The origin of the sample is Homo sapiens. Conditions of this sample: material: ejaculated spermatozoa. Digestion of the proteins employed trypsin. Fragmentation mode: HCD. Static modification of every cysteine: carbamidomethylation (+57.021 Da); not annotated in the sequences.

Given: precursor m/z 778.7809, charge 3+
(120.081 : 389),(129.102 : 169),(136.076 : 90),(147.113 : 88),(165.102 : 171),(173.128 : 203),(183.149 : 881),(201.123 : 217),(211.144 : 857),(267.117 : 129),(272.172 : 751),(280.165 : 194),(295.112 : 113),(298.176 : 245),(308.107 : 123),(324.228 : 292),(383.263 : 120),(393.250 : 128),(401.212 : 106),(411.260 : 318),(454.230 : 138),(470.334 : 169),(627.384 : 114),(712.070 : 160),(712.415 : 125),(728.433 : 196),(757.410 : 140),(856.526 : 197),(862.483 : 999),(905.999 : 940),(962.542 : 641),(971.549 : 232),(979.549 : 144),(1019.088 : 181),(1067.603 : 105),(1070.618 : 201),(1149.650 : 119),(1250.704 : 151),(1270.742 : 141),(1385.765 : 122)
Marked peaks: {"272.172": "y2", "401.212": "y3", "627.384": "y5", "728.433": "y6", "856.526": "y7", "971.549": "y8", "1070.618": "y9", "1270.742": "y11", "1385.765": "y12", "757.410": "y13^2", "862.483": "y15^2", "905.999": "y16^2", "962.542": "y17^2", "1019.088": "y18^2", "1067.603": "y19^2", "712.070": "y19^3", "201.123": "b2", "298.176": "b3", "411.260": "b4", "280.165": "b3-H2O", "393.250": "b4-H2O", "173.128": "a2", "383.263": "a4", "183.149": "int(PL-CO)", "211.144": "int(PL)", "324.228": "int(PLL)", "454.230": "int(PLQD)"}
Rank 1: LSPLLSPLQDSLVDKTLLEPR
Estimated confidence: very high
Mods: none
Formula: C105H180N26O33
Monoisotopic mass: 2333.3206 Da
Precursor error: +0.1 ppm
Share of listed intensity explained: 82%
Bond coverage: 15 of 20
Observed mass: 2333.321 Da